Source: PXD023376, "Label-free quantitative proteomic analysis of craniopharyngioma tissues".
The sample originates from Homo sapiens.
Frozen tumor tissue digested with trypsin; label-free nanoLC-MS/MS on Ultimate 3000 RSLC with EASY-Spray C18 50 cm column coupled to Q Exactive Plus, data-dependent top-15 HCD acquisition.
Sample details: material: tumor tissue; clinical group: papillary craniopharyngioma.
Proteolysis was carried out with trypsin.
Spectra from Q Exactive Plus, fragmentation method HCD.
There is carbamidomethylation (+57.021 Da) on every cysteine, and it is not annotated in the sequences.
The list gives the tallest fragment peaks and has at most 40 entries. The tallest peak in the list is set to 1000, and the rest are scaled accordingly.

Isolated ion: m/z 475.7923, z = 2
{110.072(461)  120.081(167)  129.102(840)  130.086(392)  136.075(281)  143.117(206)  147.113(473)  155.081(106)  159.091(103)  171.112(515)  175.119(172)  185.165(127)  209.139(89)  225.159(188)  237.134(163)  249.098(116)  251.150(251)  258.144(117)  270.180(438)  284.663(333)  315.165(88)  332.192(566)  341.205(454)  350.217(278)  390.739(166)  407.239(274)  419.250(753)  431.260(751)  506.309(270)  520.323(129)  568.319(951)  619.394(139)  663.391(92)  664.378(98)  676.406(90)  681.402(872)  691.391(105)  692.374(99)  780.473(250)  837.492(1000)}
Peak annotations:
  147.113 y1
  332.192 y3
  431.260 y4
  568.319 y5
  284.663 y5++
  681.402 y6
  341.205 y6++
  780.473 y7
  390.739 y7++
  837.492 y8
  419.250 y8++
  171.112 b2
  270.180 b3
  520.323 b5
  619.394 b6
  676.406 b7
  129.102 y1-H2O
  130.086 y1-NH3
  258.144 y2-NH3
  315.165 y3-NH3
  664.378 y6-NH3
  143.117 a2
  209.139 internal-HV-CO
  237.134 internal-HV
  251.150 internal-LH
  350.217 internal-VLH
  407.239 internal-GVLH
  110.072 Imm-H
Matches:
#1 LGVLHVGQK, probability 0.99
Modifications: none
Molecular formula: C43H75N13O11
Calculated mass: 949.5709 Da
Mass error: -0.9 ppm
Matched intensity: 86%
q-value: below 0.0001
Precursor neutral mass: 949.570 Da